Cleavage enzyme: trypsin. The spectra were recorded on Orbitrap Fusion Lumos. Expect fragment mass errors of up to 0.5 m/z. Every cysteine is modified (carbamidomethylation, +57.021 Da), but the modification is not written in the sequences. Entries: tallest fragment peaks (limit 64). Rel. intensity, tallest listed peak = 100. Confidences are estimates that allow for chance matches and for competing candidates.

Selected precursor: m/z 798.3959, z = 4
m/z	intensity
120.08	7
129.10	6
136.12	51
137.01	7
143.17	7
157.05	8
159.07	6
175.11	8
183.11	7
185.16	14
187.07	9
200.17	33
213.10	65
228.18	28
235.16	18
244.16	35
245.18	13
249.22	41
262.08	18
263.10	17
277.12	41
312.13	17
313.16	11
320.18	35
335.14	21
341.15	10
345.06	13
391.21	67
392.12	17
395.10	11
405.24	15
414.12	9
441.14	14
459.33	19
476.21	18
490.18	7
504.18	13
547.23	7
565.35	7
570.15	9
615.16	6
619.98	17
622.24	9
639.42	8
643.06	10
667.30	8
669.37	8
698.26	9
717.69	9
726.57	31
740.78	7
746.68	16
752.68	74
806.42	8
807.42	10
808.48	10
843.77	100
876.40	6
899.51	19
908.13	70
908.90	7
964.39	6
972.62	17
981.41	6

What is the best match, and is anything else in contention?
YLNIYVGLPDVEESFNVTRPVSPHECR (99%)

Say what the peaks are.
Imm-F 120.08, Imm-Y 136.12, y_1-H2O+ 157.05, y_1+ 175.11, a_2+ 249.22, b_2+ 277.12, y_2+ 335.14, b_3+ 391.21, b_3+ isotope 392.12, b_4+ 504.18, y_10++ 619.98, a_5+ 639.42, b_5+ 667.30, y_11++ 669.37, y_5+ 698.26, y_12++ 726.57, y_19+++ 752.68, b_7-NH3+ 806.42, y_14++ 843.77, y_15++ 908.13, y_8-NH3+ 964.39, y_16++ 972.62, y_8+ 981.41

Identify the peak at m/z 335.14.
m/z 335.14: y_2+, the last 2 residues (CR), charge 1+.

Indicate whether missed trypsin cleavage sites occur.
None present.

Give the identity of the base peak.
m/z 843.77 is labelled y_14++, which refers to the last 14 residues (SFNVTRPVSPHECR), charge 2+.